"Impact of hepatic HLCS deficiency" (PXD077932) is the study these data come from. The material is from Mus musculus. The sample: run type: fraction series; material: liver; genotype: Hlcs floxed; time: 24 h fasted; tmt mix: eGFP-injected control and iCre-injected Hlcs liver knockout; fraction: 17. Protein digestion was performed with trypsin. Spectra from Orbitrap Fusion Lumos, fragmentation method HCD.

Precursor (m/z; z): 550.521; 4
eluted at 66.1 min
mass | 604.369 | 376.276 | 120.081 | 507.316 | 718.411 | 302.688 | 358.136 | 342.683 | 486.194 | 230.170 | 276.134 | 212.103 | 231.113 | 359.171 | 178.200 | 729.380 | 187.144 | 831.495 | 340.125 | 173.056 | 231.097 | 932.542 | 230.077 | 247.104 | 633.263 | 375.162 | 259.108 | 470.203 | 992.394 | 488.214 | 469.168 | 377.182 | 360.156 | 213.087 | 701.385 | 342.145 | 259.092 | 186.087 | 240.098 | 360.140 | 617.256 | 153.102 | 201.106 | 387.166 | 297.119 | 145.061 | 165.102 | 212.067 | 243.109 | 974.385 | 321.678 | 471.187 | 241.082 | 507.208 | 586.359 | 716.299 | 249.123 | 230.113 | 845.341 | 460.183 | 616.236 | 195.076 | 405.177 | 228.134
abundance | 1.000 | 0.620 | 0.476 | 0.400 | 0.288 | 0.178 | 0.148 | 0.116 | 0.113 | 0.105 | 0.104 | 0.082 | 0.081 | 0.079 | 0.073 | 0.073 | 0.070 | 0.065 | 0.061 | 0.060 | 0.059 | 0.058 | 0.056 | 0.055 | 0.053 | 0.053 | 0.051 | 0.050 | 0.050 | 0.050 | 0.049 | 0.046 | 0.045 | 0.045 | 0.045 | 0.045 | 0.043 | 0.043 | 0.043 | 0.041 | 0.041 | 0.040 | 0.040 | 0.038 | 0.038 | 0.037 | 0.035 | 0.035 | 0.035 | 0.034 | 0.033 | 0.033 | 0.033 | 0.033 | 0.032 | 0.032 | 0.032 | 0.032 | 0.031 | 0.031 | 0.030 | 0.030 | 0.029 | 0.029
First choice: DGGQQFTEEFQTLNPMK(tmt), 99%
Modified residues: a TMT 6/10/11-plex tag on K17 | Molecular formula: C93[13C]4H148N23[15N]O32S | Calculated mass: 2198.0517 Da | Explained intensity: 83% | Protein's organism: Mus musculus | Observed mass: 2198.055 Da | Order taken from the database: D1-G2, T7-E9, F10-Q11
Fragment annotation:
m/z 120.081: immonium F
m/z 145.061: a2
m/z 173.056: b2
m/z 186.087: int GQ
m/z 212.067: b3-H2O
m/z 212.103: int NP
m/z 213.087: int TE-H2O
m/z 228.134: int LN
m/z 230.077: b3
m/z 230.113: int QT
m/z 230.170: intact tag
m/z 231.097: int TE
m/z 231.113: int FT-H2O
m/z 241.082: int EE-H2O
m/z 243.109: int GGQ
m/z 249.123: int FT
m/z 259.092: int EE
m/z 276.134: int QF
m/z 302.688: y3^2+
m/z 340.125: b4-H2O
m/z 358.136: b4
m/z 359.171: int QFT-H2O
m/z 360.140: int TEE
m/z 376.276: y1
m/z 377.182: int QFT
m/z 387.166: int EFQ-H2O
m/z 405.177: int EFQ
m/z 469.168: b5-NH3
m/z 486.194: b5
m/z 507.208: int FTEE
m/z 507.316: y2
m/z 586.359: y3-H2O
m/z 604.369: y3
m/z 616.236: b6-NH3
m/z 633.263: b6
m/z 701.385: y4-NH3
m/z 716.299: b7-H2O
m/z 718.411: y4
m/z 831.495: y5
m/z 845.341: b8-H2O
m/z 932.542: y6
m/z 974.385: b9-H2O
m/z 992.394: b9